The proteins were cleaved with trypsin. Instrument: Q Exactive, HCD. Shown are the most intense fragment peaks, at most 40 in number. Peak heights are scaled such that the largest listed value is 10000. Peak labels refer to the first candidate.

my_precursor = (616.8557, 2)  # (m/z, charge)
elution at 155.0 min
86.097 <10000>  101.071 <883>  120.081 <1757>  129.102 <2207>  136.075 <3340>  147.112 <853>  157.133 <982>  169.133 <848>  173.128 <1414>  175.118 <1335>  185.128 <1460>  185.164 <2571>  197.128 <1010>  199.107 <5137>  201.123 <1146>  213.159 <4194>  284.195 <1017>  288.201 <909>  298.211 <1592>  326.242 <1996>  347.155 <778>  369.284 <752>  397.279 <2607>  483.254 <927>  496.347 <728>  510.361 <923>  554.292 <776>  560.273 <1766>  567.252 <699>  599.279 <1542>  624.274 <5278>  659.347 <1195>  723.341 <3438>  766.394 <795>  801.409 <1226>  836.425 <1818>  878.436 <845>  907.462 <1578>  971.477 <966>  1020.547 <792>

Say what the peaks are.
y(1) +R 175.12
y(5) 567.25
y(6) +G 624.27
y(7) +V 723.34
y(8) +L 836.43
y(9) +A 907.46
y(10) +L 1020.55
b(2) +VL 213.16
b(3) +L 326.24
b(4) +A 397.28
b(5) +L 510.36
y(6)-CH4SO 560.27
y(7)-CH4SO 659.35
a(2) 185.16
a(4) 369.28
internal-LA-CO 157.13
internal-LA 185.13
internal-ALV 284.20
internal-LLA 298.21
L/I immonium 86.10

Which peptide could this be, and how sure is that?
  VLLALVGTGM(ox)SR (prob. 99%)

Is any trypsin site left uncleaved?
No, none.